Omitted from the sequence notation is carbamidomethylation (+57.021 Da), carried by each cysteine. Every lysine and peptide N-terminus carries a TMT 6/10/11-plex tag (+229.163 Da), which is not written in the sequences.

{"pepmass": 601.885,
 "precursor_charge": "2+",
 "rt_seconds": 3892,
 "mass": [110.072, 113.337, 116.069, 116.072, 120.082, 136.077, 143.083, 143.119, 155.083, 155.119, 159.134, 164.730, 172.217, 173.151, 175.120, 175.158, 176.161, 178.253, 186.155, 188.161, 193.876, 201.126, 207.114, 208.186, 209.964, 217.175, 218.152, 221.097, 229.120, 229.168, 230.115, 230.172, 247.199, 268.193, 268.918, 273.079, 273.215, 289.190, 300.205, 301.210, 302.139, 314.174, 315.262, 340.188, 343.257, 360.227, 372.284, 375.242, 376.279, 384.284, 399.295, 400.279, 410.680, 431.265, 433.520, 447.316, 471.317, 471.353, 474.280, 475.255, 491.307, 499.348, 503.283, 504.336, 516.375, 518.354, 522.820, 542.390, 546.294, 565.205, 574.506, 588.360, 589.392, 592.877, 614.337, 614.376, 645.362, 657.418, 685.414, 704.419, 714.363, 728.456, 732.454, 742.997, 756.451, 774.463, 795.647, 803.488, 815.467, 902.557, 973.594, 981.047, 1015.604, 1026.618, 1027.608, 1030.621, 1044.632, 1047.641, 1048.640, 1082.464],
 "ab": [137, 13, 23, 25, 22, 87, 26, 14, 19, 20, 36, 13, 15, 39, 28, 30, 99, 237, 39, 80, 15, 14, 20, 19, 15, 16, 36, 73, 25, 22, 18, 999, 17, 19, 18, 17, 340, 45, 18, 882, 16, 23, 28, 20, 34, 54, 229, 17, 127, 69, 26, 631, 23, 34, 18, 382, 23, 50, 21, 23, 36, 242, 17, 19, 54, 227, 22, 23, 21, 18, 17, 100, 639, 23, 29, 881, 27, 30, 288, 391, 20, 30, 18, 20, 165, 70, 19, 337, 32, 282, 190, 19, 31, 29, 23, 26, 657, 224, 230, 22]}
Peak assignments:
- 447.316: y2
- 518.354: y3
- 589.392: y4
- 704.419: y5
- 803.488: y6
- 902.557: y7
- 301.210: b1
- 400.279: b2
- 499.348: b3
- 614.376: b4
- 685.414: b5
- 756.451: b6
- 273.215: a1
- 372.284: a2
- 471.353: a3
- 657.418: a5
- 728.456: a6
- 592.877: parent-H2O^2
- 143.083: AA internal
- 314.174: VVD internal
- 230.172: tag ion
Proposed peptide: AVVDAAKA [99%]
Mods: only the fixed ones
Chemical formula: C48[13C]8H97N11[15N]2O15
Calculated mass: 1201.7436 Da
Share of listed intensity explained: 64%
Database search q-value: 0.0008
From protein: Uncharacterized protein (Dhaf_3720, B8FRH6)
Protein positions: 174-181
Precursor neutral mass: 1201.755 Da
Order not fixed by the main ion series: K7-A8

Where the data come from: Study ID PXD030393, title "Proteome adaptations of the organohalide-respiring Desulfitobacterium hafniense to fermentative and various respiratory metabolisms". The sample derives from Desulfitobacterium hafniense DCB-2. Sample details: strain: DCB-2; material: cells; extract: OFF-Gel peptide fraction; fraction: 04. enzyme=trypsin. The instrument in this experiment was Orbitrap Fusion Lumos; ions were fragmented by HCD.